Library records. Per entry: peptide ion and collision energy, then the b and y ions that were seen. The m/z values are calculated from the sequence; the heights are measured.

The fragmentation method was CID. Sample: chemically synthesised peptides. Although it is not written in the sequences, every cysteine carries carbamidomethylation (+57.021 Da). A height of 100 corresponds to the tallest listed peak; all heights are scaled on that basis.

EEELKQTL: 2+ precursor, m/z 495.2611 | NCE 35
489.303 | 100.0 "y4+"
602.387 | 48.8 "y5+"
233.150 | 46.3 "y2+"
361.208 | 43.9 "y3+"
429.714 | 39.0 "b7++"
731.430 | 39.0 "y6+"
430.740 | 29.3 "y7++"
858.420 | 19.5 "b7+"
259.092 | 14.6 "b2+"
366.219 | 14.6 "y6++"
757.373 | 12.2 "b6+"
388.135 | 9.8 "b3+"
501.219 | 4.9 "b4+"
629.314 | 4.9 "b5+"

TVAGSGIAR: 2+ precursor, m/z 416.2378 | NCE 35
631.352 | 100.0 "y7+"
201.123 | 35.0 "b2+"
560.315 | 11.0 "y6+"
272.160 | 6.0 "b3+"
503.294 | 3.0 "y5+"
175.119 | 1.0 "y1+"
246.156 | 1.0 "y2+"
329.182 | 1.0 "b4+"

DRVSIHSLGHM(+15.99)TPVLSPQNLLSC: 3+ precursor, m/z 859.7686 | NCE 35
734.350 | 100.0 "y6+"
1156.613 | 89.0 "b21++"
830.435 | 63.0 "b15++"
1100.071 | 43.0 "b20++"
831.403 | 42.0 "y7+"
773.893 | 25.0 "b14++"
873.951 | 21.0 "b16++"
1200.129 | 20.0 "b22++"
795.411 | 19.0 "b7+"
1043.529 | 17.0 "b19++"
986.507 | 15.0 "b18++"
918.435 | 14.0 "y8+"
806.895 | 10.0 "y14++"
675.833 | 9.0 "b12++"
266.081 | 6.0 "y2+"
724.359 | 5.0 "b13++"
1031.519 | 5.0 "y9+"
1102.575 | 5.0 "b10+"
625.309 | 4.0 "b11++"
708.379 | 4.0 "b6+"
908.495 | 4.0 "b8+"
1003.993 | 4.0 "y18++"
1227.640 | 4.0 "y11+"
379.165 | 3.0 "y3+"
835.405 | 3.0 "y15++"
922.478 | 3.0 "b17++"
935.464 | 3.0 "y17++"
965.516 | 3.0 "b9+"
1104.051 | 3.0 "y20++"
454.751 | 2.0 "b8++"
551.791 | 2.0 "b10++"
571.320 | 2.0 "b5+"
606.292 | 2.0 "y5+"
891.948 | 2.0 "y16++"
1249.611 | 2.0 "b11+"
483.262 | 1.0 "b9++"
492.249 | 1.0 "y4+"
1130.587 | 1.0 "y10+"
1153.585 | 1.0 "y21++"

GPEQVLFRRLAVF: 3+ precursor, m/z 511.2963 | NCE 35
683.901 | 100.0 "b12++"
689.404 | 93.0 "y11++"
624.882 | 54.1 "y10++"
560.853 | 41.2 "y9++"
634.367 | 34.1 "b11++"
454.777 | 21.2 "y7++"
166.086 | 11.8 "y1+"
598.849 | 7.1 "b10++"
155.081 | 5.9 "b2+"
265.155 | 5.9 "y2+"
284.124 | 5.9 "b3+"
381.243 | 3.5 "y6++"
412.183 | 3.5 "b4+"
542.307 | 3.5 "b9++"
737.930 | 3.5 "y12++"
624.335 | 1.2 "b6+"

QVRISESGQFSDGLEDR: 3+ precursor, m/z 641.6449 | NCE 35
791.353 | 100.0 "y7+"
566.791 | 94.0 "b10++"
493.257 | 60.0 "b9++"
938.421 | 52.0 "y8+"
704.321 | 50.0 "y6+"
589.294 | 46.0 "y5+"
469.714 | 35.0 "y8++"
667.820 | 35.0 "b12++"
419.188 | 31.0 "y3+"
985.506 | 29.0 "b9+"
610.307 | 27.0 "b11++"
752.873 | 26.0 "b14++"
696.331 | 23.0 "b13++"
817.394 | 14.0 "b15++"
857.448 | 12.0 "b8+"
290.146 | 11.0 "y2+"
532.273 | 11.0 "y4+"
800.426 | 10.0 "b7+"
713.394 | 9.0 "b6+"
848.400 | 9.0 "y15++"
429.227 | 8.0 "b8++"
533.744 | 8.0 "y9++"
605.770 | 8.0 "y11++"
874.908 | 7.0 "b16++"
562.254 | 6.0 "y10++"
584.352 | 5.0 "b5+"
396.180 | 4.0 "y7++"
400.717 | 4.0 "b7++"
384.235 | 3.0 "b3+"
497.319 | 3.0 "b4+"
1066.480 | 3.0 "y9+"
1132.575 | 3.0 "b10+"
228.134 | 2.0 "b2+"
357.201 | 2.0 "b6++"
770.350 | 2.0 "y14++"
1123.501 | 1.0 "y10+"

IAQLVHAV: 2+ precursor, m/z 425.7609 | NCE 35
666.393 | 100.0 "y6+"
538.335 | 54.0 "y5+"
333.700 | 51.0 "y6++"
313.187 | 44.0 "b3+"
326.182 | 43.0 "y3+"
185.128 | 41.0 "b2+"
737.430 | 21.0 "y7+"
525.340 | 20.0 "b5+"
367.221 | 19.0 "b7++"
331.703 | 10.0 "b6++"
662.398 | 9.0 "b6+"
733.436 | 7.0 "b7+"
189.123 | 5.0 "y2+"
369.219 | 4.0 "y7++"

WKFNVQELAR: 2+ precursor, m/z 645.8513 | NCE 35
976.521 | 100.0 "y8+"
829.453 | 27.0 "y7+"
552.812 | 20.0 "y9++"
616.341 | 19.0 "y5+"
315.182 | 10.0 "b2+"
462.250 | 9.0 "b3+"
715.410 | 8.0 "y6+"
488.283 | 6.0 "y4+"
675.361 | 5.0 "b5+"
359.240 | 4.0 "y3+"
558.795 | 3.0 "b9++"
1116.584 | 3.0 "b9+"
246.156 | 2.0 "y2+"
576.293 | 2.0 "b4+"
803.420 | 2.0 "b6+"
932.462 | 2.0 "b7+"
1045.547 | 2.0 "b8+"
1104.616 | 1.0 "y9+"

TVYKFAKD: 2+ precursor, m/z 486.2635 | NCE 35
771.404 | 100.0 "y6+"
386.205 | 30.0 "y6++"
201.123 | 27.0 "b2+"
639.350 | 18.0 "b5+"
608.340 | 13.0 "y5+"
480.245 | 9.0 "y4+"
710.387 | 8.0 "b6+"
262.140 | 6.0 "y2+"
419.745 | 6.0 "b7++"
435.740 | 5.0 "y7++"
364.187 | 4.0 "b3+"
333.177 | 2.0 "y3+"
838.482 | 2.0 "b7+"
355.697 | 1.0 "b6++"

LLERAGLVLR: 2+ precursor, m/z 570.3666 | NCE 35
392.761 | 100.0 "y7++"
965.614 | 72.0 "b9+"
628.414 | 63.0 "y6+"
852.530 | 63.0 "b8+"
557.377 | 36.0 "y5+"
175.119 | 26.0 "y1+"
753.462 | 26.0 "b7+"
512.319 | 19.0 "b4+"
513.825 | 13.0 "y9++"
457.283 | 11.0 "y8++"
227.175 | 9.0 "b2+"
387.271 | 9.0 "y3+"
288.203 | 7.0 "y2+"
500.355 | 6.0 "y4+"
640.378 | 5.0 "b6+"
583.356 | 4.0 "b5+"
356.218 | 2.0 "b3+"
426.769 | 2.0 "b8++"
483.311 | 1.0 "b9++"
913.558 | 1.0 "y8+"

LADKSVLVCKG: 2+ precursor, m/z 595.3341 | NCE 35
826.503 | 100.0 "b8+"
364.165 | 79.0 "y3+"
762.418 | 73.0 "y7+"
503.273 | 66.0 "y9++"
986.534 | 51.0 "b9+"
727.435 | 49.0 "b7+"
576.317 | 45.0 "y5+"
463.233 | 44.0 "y4+"
538.792 | 38.0 "y10++"
445.760 | 37.0 "y8++"
557.818 | 28.0 "b10++"
675.386 | 27.0 "y6+"
614.351 | 26.0 "b6+"
428.250 | 18.0 "b4+"
515.282 | 18.0 "b5+"
204.134 | 17.0 "y2+"
300.155 | 16.0 "b3+"
1005.540 | 16.0 "y9+"
890.513 | 15.0 "y8+"
185.128 | 5.0 "b2+"
413.755 | 5.0 "b8++"
258.145 | 2.0 "b5++"
381.713 | 2.0 "y7++"
493.771 | 2.0 "b9++"
1076.577 | 2.0 "y10+"

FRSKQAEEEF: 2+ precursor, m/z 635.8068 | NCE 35
553.214 | 100.0 "y4+"
488.746 | 85.0 "b8++"
562.273 | 43.0 "y9++"
847.442 | 35.0 "b7+"
976.485 | 29.0 "b8+"
359.703 | 25.0 "b6++"
718.399 | 22.0 "b6+"
519.304 | 20.0 "b4+"
424.171 | 14.0 "y3+"
440.706 | 12.0 "y7++"
647.362 | 12.0 "b5+"
304.177 | 11.0 "b2+"
967.437 | 9.0 "y8+"
624.251 | 7.0 "y5+"
752.310 | 6.0 "y6+"
391.209 | 5.0 "b3+"
295.129 | 4.0 "y2+"
324.185 | 3.0 "b5++"
1105.527 | 3.0 "b9+"
880.405 | 2.0 "y7+"
1123.538 | 2.0 "y9+"